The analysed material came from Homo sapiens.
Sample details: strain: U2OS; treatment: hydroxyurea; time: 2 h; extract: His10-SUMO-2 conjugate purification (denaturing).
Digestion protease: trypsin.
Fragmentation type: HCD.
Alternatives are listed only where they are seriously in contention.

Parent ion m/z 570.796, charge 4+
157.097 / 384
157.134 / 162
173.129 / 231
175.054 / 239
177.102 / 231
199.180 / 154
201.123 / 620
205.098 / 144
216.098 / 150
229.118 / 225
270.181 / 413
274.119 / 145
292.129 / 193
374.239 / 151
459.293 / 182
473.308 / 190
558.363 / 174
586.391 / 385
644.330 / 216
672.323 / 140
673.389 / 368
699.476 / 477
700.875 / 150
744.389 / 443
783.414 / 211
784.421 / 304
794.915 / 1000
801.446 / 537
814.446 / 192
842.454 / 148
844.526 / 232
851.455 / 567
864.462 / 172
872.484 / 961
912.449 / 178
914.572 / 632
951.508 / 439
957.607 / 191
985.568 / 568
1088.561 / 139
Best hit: (+43.01)-MGFSLLTSLAQHHSSHSGLVK, 0.90
Mods: carbamylation on the N-terminus
Chemical formula: C99H158N30O30S
Explained intensity: 34%
Backbone bonds with an ion: 9 of 20
From protein: Zinc finger protein 319 (ZNF319, Q9P2F9)
Position in protein: 139-159
Residues whose order the peaks leave open: G2-L5, A10-Q11, S14-K21
Fragment ions:
814.45,y8
951.51,y9 +H
1088.56,y10 +H
644.33,y12²⁺ +AQ
700.88,y13²⁺ +L
744.39,y14²⁺ +S
794.92,y15²⁺ +T
851.46,y16²⁺ +L
175.05,b1 +(+43.01)-M
842.45,y16-H2O²⁺
270.18,int. GLV
274.12,int. GFS-H2O
292.13,int. GFS